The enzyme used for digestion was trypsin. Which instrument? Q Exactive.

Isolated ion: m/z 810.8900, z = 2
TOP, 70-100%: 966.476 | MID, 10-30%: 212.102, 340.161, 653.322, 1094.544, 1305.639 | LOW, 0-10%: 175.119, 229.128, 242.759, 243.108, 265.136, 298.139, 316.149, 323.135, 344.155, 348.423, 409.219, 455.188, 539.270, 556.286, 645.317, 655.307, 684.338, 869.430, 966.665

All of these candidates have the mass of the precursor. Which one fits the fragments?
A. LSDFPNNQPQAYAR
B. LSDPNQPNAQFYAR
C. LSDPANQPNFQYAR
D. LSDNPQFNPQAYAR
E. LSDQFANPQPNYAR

Choice B (LSDPNQPNAQFYAR). Looking at matched b and y ions, we get 5 for A, 11 for B, 6 for C, 8 for D and 5 for E.

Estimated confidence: 0.99
Peak identities:
966.476: y8
340.161: internal-PNQ
212.102: internal-PN
1305.639: y11
653.322: y11^2+
1094.544: y9
229.128: y2-NH3
556.286: y4
684.338: y5
409.219: y3
175.119: y1
316.149: b3
539.270: y4-NH3
455.188: internal-DPNQ
869.430: y7
655.307: b6
243.108: internal-NQ
298.139: b3-H2O